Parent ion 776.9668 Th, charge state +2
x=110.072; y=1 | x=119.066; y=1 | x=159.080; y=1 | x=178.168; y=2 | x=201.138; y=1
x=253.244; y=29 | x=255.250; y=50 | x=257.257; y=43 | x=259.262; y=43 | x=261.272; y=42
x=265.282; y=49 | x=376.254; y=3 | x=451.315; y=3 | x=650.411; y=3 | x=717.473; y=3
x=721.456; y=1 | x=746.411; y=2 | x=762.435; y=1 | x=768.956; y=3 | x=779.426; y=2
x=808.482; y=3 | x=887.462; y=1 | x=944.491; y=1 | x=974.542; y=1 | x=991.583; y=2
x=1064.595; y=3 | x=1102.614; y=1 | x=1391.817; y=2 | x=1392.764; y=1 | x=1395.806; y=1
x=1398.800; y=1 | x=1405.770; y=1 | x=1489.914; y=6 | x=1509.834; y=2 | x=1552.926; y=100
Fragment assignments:
| m/z | ion |
|---|---|
| 1552.93 | parent |
| 808.48 | y_5 |
| 376.25 | b_1 |
| 1064.60 | y_7 |
| 650.41 | y_3 |
| 451.32 | y_1 |
| 721.46 | y_4 |
| 1102.61 | b_8 |
| 974.54 | b_7 |
First choice: [+304.2071]-AIQQSAAQK[+304.2071]
Reliability: 90%
PTMs: a TMTpro tag on the N-terminus and a TMTpro tag on K9 | Cleavages seen: 7 of 8 | Observed mass: 1551.919 Da

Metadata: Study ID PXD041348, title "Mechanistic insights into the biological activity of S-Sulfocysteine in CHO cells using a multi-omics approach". The sample under study is from Cricetulus griseus. The sample: run type: fraction series; strain: CHO-K1 GS; material: cells; extract: tryptic peptides, high pH reversed-phase fraction; fraction: fraction 3. The digest was prepared with trypsin. Instrument | timsTOF Pro.